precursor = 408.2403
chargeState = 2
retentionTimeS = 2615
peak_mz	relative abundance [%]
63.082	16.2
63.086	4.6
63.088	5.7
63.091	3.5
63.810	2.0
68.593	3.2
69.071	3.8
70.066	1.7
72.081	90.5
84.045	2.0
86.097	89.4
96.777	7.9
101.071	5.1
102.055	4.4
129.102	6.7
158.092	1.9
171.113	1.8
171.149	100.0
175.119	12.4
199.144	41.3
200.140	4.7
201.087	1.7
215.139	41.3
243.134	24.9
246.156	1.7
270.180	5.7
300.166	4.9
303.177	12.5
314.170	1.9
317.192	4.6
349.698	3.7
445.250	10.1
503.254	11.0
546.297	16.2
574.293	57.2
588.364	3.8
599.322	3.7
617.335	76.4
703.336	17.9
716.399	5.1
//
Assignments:
72.08: immonium V
84.05: immonium Q-NH3
101.07: immonium Q
158.09: y1-NH3
171.11: int(VA)
171.15: a2
175.12: y1
199.14: b2
246.16: y2
270.18: b3
300.17: y3-NH3
317.19: y3
349.70: y7-H2O^2
445.25: y4
546.30: y5
599.32: y6-H2O
617.34: y6
716.40: y7
Sequence: VVATQAAR (very high, 99%)
Mods: none | Calculated mass: 814.4661 Da | Bond coverage: 7 of 7 | Neutral mass: 814.466 Da | Residues the ladder does not order: none

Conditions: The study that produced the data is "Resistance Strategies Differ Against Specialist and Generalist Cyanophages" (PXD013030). Sample details: organism: Synechococcus; treatment: cyanophage infection. The sample was digested using trypsin. Instrument: Q Exactive; fragmentation: HCD.